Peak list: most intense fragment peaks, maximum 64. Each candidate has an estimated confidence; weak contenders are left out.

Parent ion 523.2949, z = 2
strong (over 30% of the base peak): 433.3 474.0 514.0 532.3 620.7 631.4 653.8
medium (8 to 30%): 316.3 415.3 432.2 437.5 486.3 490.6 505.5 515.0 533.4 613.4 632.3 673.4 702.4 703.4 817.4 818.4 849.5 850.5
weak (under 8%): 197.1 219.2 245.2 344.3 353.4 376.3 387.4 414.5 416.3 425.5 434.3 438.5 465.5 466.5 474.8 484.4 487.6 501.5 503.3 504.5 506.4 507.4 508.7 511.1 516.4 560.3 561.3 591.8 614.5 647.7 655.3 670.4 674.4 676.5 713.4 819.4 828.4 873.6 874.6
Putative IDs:
* VPFAVVGSNR | 0.99
Elemental formula: C47H76N14O13
Precursor error: +3.5 ppm
Intensity explained: 53%
Bond coverage: 7 of 9
Neutral mass: 1044.575 Da
Order not fixed by the main ion series: S8-R10
Fragment annotation: 197.1: b2 | 316.3: a3 or y6^2 | 344.3: b3 | 376.3: y3 | 415.3: b4 | 433.3: y4 | 434.3: y4 iso1 | 474.0: y9^2 | 486.3: a5 | 514.0: precursor-H2O^2 | 532.3: y5 | 533.4: y5 iso1 | 613.4: b6 | 614.5: b6 iso1 | 631.4: y6 | 632.3: y6 iso1 | 670.4: b7 | 702.4: y7 | 703.4: y7 iso1 | 849.5: y8 | 850.5: y8 iso1

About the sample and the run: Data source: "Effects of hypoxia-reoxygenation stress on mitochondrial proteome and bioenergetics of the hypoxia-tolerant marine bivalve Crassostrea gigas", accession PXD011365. The biological source of the sample is Magallana gigas. The sample: material: gill mitochondria; extract: phosphoprotein-enriched mitochondrial proteins. The digestion used trypsin. Fragment tolerance: 0.5 m/z.